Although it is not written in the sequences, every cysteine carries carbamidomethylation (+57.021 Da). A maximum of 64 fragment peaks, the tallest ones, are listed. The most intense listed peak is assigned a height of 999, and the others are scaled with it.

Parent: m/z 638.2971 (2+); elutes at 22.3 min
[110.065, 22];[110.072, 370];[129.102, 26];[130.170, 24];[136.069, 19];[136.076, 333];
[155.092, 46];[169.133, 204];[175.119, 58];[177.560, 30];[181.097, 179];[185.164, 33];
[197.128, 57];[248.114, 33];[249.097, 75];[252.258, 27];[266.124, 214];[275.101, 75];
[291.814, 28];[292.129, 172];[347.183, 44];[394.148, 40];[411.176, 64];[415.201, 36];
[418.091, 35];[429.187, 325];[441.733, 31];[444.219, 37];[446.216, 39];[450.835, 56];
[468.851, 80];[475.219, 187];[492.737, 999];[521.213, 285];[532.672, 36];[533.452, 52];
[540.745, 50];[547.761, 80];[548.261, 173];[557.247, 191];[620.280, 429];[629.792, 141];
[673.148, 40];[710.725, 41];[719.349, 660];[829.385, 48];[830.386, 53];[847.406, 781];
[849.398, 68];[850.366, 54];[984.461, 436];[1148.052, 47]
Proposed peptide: YQHQVVAN[+0.9840]CR
Confidence: very strong, 99%
Other contenders: none found
Calculated mass: 1274.5826 Da; Share of listed intensity explained: 71%; Protein match: Serine hydroxymethyltransferase, cytosolic (SHMT1, P34896); Position in protein: 327-336
Assignments:
[110.065, 22] "?";[110.072, 370] "imm(H)";[129.102, 26] "?";[130.170, 24] "?";[136.069, 19] "?";[136.076, 333] "imm(Y)";
[155.092, 46] "?";[169.133, 204] "?";[175.119, 58] "y1";[177.560, 30] "?";[181.097, 179] "?";[185.164, 33] "?";
[197.128, 57] "?";[248.114, 33] "?";[249.097, 75] "?";[252.258, 27] "?";[266.124, 214] "internal QH";[275.101, 75] "b2-NH3";
[291.814, 28] "?";[292.129, 172] "b2";[347.183, 44] "?";[394.148, 40] "?";[411.176, 64] "b3-H2O";[415.201, 36] "?";
[418.091, 35] "?";[429.187, 325] "b3";[441.733, 31] "?";[444.219, 37] "?";[446.216, 39] "?";[450.835, 56] "?";
[468.851, 80] "?";[475.219, 187] "?";[492.737, 999] "y8²⁺";[521.213, 285] "y4";[532.672, 36] "?";[533.452, 52] "?";
[540.745, 50] "?";[547.761, 80] "?";[548.261, 173] "?";[557.247, 191] "b4";[620.280, 429] "y5";[629.792, 141] "?";
[673.148, 40] "?";[710.725, 41] "?";[719.349, 660] "y6";[829.385, 48] "?";[830.386, 53] "y7-NH3";[847.406, 781] "y7";
[849.398, 68] "?";[850.366, 54] "?";[984.461, 436] "y8";[1148.052, 47] "?"

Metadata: The sample was sourced from Homo sapiens. Fragmentation method: HCD.